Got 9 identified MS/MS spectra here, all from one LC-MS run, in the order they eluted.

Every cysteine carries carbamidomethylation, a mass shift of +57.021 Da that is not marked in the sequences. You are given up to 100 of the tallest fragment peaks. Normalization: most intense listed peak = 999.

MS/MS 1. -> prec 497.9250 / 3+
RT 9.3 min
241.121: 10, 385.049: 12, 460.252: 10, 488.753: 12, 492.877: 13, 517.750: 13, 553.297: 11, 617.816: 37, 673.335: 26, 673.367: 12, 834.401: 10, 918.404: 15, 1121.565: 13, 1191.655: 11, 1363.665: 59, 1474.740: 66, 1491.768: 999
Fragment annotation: [(1491.768, "precursor"), (1363.665, "y12"), (617.816, "y11++"), (673.335, "b12++"), (918.404, "b8"), (1121.565, "y10"), (517.750, "y9++"), (460.252, "y8++"), (241.121, "b2-NH3")]
Peptide candidates:
1) KEISDETDRITGK	0.90
Theoretical neutral mass: 1490.7577 Da
Mass error: -3.0 ppm
Intensity explained: 89%
Backbone bonds with an ion: 7 of 12

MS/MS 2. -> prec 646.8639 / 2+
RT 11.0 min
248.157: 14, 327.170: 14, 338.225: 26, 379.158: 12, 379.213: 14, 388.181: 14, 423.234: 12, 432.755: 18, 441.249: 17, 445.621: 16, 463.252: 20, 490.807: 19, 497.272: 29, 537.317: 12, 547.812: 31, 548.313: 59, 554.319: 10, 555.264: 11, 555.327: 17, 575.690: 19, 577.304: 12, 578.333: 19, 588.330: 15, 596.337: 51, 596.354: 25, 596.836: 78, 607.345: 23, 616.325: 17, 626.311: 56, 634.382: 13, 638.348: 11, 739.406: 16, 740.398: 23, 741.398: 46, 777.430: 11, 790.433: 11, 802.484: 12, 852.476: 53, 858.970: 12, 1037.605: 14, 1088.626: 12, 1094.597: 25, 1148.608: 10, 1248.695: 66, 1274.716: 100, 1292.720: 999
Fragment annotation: [(1292.720, "precursor"), (626.311, "y5"), (852.476, "y7"), (596.337, "y11++"), (547.812, "y10++"), (463.252, "y4"), (441.249, "b5"), (739.406, "y6"), (248.157, "y2"), (1037.605, "y9"), (423.234, "b5-H2O"), (638.348, "precursor-NH3++"), (554.319, "b6")]
Peptide candidates:
1) TPGGKLIYQSTK	0.90
Theoretical neutral mass: 1291.7136 Da
Mass error: -0.3 ppm
Intensity explained: 62%
Backbone bonds with an ion: 8 of 11

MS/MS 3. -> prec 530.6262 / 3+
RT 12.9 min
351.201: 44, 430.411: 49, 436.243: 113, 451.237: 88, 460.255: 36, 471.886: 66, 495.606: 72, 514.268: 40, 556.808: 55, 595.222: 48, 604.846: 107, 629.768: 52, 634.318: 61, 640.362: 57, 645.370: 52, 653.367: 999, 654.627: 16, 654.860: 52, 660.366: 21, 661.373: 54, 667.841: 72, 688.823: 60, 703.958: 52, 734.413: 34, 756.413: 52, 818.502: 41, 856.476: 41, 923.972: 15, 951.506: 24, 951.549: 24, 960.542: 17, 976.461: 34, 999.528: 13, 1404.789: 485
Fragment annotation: [(653.367, "y12++"), (1404.789, "y13"), (604.846, "y11++"), (556.808, "b11-H2O++"), (460.255, "y4"), (660.366, "y6"), (999.528, "b10-H2O")]
Peptide candidates:
1) ANVPTRPPPSIPSTR	0.90
Theoretical neutral mass: 1588.8685 Da
Mass error: -7.4 ppm
Intensity explained: 56%
Backbone bonds with an ion: 5 of 14

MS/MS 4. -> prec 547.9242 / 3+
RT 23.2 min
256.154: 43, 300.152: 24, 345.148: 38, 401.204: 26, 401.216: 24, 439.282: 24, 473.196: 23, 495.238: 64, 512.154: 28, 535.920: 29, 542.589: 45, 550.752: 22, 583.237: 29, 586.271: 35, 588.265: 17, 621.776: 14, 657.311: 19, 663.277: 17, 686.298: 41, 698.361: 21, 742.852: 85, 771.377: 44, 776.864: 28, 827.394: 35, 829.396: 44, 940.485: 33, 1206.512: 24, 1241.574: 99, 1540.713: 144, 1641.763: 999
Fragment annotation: [(1641.763, "precursor"), (1540.713, "y13"), (1241.574, "y10"), (495.238, "y12+++"), (827.394, "y6"), (940.485, "y7"), (401.204, "b4"), (698.361, "y5")]
Peptide candidates:
1) TGLEADDLEEMYKK	0.90
Theoretical neutral mass: 1640.7604 Da
Mass error: -5.8 ppm
Intensity explained: 67%
Backbone bonds with an ion: 6 of 13

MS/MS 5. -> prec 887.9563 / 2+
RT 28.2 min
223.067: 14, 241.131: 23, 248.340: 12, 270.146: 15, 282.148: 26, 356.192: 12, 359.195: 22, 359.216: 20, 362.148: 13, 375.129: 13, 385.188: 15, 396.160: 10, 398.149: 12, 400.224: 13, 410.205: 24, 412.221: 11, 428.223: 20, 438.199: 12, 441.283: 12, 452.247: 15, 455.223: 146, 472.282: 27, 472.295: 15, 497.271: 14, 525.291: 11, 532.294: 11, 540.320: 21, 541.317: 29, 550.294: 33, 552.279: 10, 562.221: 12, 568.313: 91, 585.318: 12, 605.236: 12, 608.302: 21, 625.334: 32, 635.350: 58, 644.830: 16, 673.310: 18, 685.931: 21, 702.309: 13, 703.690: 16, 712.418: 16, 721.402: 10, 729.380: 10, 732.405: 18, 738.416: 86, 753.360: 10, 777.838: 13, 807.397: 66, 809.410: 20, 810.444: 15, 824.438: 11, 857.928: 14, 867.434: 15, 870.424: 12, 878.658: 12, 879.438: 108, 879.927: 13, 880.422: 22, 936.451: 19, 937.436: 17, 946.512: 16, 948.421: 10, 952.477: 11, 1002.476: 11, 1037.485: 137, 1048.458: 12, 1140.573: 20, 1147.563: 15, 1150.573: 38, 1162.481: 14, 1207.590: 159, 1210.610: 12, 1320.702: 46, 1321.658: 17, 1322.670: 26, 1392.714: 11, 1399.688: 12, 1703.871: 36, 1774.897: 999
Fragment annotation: [(1774.897, "precursor"), (1207.590, "y11"), (455.223, "b5"), (1037.485, "y9"), (879.438, "precursor-NH3++"), (568.313, "b6"), (738.416, "b8"), (807.397, "y7"), (635.350, "y5"), (1320.702, "y12"), (1150.573, "y10"), (1703.871, "y16"), (550.294, "b6-H2O"), (625.334, "b7"), (472.282, "y4"), (608.302, "b7-NH3"), (1140.573, "b12"), (936.451, "y8"), (270.146, "b3"), (497.271, "int. PTNAI"), (356.192, "int. NAIG"), (438.199, "b5-NH3"), (1399.688, "b14-NH3"), (721.402, "b8-NH3")]
Peptide candidates:
1) APTNAIGITEGDYLPSR	0.99
Theoretical neutral mass: 1773.8897 Da
Mass error: +4.7 ppm
Intensity explained: 72%
Backbone bonds with an ion: 10 of 16

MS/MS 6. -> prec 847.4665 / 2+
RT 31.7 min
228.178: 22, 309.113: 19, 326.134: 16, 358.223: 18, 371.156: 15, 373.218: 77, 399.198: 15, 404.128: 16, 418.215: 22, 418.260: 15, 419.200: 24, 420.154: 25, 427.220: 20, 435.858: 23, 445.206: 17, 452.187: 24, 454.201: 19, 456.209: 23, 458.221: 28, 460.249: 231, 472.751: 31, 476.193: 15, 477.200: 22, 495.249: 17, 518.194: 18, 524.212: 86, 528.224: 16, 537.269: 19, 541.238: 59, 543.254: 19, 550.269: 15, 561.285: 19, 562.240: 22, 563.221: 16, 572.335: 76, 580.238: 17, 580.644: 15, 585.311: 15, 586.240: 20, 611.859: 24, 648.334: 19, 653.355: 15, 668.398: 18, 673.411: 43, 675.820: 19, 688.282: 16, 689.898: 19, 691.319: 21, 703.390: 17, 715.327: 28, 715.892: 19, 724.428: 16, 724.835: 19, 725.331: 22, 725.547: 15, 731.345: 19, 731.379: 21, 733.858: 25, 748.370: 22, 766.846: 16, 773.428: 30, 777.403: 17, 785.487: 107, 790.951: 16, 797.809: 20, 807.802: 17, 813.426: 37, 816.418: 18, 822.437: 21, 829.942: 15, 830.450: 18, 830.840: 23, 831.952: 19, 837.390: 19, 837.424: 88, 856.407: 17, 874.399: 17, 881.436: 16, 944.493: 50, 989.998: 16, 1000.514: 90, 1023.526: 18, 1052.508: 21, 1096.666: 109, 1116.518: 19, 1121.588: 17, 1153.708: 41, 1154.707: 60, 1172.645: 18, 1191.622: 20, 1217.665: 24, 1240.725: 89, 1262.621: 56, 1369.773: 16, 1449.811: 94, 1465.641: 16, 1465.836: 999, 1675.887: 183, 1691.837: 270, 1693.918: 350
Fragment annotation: [(1465.836, "y14"), (1693.918, "precursor"), (460.249, "y4"), (1096.666, "y10"), (785.487, "y7"), (1240.725, "y12"), (524.212, "b5-NH3"), (373.218, "y3"), (541.238, "b5"), (1153.708, "y11"), (611.859, "y12-H2O++"), (1217.665, "b12-NH3"), (454.201, "b4"), (580.238, "b6-H2O"), (1121.588, "b11"), (724.428, "y14-H2O++")]
Peptide candidates:
1) NNPQSGPTILVLSPTR	0.99
Theoretical neutral mass: 1692.9159 Da
Mass error: +1.5 ppm
Intensity explained: 48%
Backbone bonds with an ion: 8 of 15

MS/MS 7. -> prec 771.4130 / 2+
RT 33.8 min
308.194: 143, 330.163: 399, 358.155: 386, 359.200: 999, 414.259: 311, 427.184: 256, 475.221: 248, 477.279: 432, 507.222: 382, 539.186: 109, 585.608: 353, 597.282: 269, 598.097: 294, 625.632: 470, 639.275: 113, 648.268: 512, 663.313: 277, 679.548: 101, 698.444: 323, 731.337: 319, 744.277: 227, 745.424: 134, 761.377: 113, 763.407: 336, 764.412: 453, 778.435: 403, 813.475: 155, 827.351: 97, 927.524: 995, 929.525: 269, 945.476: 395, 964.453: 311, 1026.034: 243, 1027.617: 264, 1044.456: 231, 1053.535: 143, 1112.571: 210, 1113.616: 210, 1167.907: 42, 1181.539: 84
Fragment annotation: [(359.200, "y3"), (927.524, "y8"), (330.163, "a3"), (358.155, "b3"), (698.444, "y6"), (597.282, "b6-H2O"), (1113.616, "y10"), (813.475, "y7"), (827.351, "b8-NH3")]
Peptide candidates:
1) LDEASVNDLLIPSR	0.90
Theoretical neutral mass: 1540.8097 Da
Mass error: +1.1 ppm
Intensity explained: 32%
Backbone bonds with an ion: 6 of 13

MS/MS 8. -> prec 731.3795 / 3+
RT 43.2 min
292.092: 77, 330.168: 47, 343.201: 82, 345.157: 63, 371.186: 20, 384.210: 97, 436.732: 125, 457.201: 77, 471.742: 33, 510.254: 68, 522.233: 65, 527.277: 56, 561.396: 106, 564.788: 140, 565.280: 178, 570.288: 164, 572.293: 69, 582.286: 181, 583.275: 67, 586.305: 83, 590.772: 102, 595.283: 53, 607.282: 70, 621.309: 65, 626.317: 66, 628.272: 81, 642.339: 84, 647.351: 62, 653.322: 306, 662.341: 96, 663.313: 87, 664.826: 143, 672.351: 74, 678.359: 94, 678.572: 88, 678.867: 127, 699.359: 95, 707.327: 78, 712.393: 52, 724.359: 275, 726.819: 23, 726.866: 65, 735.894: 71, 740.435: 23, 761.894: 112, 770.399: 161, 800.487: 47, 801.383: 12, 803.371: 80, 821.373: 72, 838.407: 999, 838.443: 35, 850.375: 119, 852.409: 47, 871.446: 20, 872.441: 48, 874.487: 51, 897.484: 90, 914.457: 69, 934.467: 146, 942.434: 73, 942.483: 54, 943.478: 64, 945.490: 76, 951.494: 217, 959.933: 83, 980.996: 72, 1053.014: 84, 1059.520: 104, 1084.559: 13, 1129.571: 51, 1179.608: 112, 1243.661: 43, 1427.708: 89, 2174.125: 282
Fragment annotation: [(838.407, "y8"), (653.322, "y6"), (724.359, "y7"), (951.494, "y9"), (582.286, "y5"), (770.399, "b16++"), (934.467, "y9-NH3"), (564.788, "b12++"), (761.894, "b16-NH3++"), (1179.608, "y11"), (343.201, "b3"), (707.327, "y7-NH3"), (672.351, "b6"), (821.373, "y8-NH3"), (980.996, "y20-NH3++"), (943.478, "b10 iso1"), (942.483, "b10"), (471.742, "b10++"), (871.446, "b9")]
Peptide candidates:
1) VDKSELAGAAADLLNAASQYGK	0.99
Theoretical neutral mass: 2191.1121 Da
Mass error: +2.1 ppm
Intensity explained: 42%
Backbone bonds with an ion: 11 of 21

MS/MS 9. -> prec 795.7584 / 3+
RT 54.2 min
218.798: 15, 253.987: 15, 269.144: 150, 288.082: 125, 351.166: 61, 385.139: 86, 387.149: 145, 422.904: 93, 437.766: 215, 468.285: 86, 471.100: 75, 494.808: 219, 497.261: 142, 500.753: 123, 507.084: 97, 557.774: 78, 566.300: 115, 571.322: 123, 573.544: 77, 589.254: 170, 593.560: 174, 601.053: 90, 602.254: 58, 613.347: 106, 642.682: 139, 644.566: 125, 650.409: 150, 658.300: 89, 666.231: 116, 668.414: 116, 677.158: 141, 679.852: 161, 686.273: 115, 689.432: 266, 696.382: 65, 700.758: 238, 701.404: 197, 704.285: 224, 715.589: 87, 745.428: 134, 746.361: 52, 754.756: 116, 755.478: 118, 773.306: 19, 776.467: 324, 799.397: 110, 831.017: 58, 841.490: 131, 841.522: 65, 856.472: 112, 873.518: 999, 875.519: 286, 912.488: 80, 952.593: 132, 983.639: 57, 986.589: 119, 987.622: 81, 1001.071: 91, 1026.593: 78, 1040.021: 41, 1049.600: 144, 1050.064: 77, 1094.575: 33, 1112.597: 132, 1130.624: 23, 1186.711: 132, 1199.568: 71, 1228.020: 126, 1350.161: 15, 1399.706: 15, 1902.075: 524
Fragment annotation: [(873.518, "y8"), (1902.075, "y18"), (776.467, "y7"), (689.432, "y6"), (704.285, "b7"), (650.409, "y12++"), (1049.600, "y20++"), (1186.711, "y11"), (841.490, "y16++"), (288.082, "b3"), (986.589, "y9"), (755.478, "y14++"), (686.273, "b7-H2O"), (1001.071, "y19++"), (385.139, "b4"), (1199.568, "b12")]
Peptide candidates:
1) DGDPVGYGDPLISILPSFPGIKK	0.99
Theoretical neutral mass: 2384.2628 Da
Mass error: -3.9 ppm
Intensity explained: 39%
Backbone bonds with an ion: 11 of 22

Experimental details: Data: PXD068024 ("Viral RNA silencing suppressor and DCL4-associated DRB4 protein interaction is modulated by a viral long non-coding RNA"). The sample derives from Nicotiana benthamiana. Proteins were subjected to digestion with trypsin.